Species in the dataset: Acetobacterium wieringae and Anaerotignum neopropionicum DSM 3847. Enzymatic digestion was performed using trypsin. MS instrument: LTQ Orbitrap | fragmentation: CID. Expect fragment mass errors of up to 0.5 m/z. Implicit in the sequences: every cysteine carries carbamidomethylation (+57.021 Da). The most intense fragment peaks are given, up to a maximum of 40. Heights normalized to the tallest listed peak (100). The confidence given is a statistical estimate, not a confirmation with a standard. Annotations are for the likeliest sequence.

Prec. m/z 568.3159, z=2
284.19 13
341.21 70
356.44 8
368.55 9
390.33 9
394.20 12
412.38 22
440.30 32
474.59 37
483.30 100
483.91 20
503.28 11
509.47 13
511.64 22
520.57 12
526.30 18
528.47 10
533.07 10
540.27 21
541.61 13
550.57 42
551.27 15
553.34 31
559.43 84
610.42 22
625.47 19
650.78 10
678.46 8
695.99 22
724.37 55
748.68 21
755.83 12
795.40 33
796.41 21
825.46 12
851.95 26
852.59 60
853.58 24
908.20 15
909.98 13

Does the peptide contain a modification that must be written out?
No, nothing to report.

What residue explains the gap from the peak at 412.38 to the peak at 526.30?
Spacing 113.92 -> asparagine (N), residue mass 114.04.

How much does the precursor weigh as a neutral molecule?
1134.617 Da, where the mass equals 2 times (m/z − 1.00728).

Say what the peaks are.
440.30 [y5]; 553.34 [y6]; 610.42 [y7]; 724.37 [y8]; 795.40 [y9]; 483.30 [y11²⁺]; 412.38 [b5]; 526.30 [b6]; 394.20 [b5-H2O]; 678.46 [b8-H2O]; 284.19 [y3 or b3]; 341.21 [y4 or b4]; 852.59 [y10 or b10]; 559.43 [parent-H2O²⁺]; 796.41 [y9+i]

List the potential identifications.
GILGANGIVGAGH
ID confidence: confident, 99%
Other candidates: none close

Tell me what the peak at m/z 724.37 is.
m/z 724.37 is due to y8, that is, the last 8 residues (NGIVGAGH), charge 1+.

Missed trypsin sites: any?
Missed sites: 0.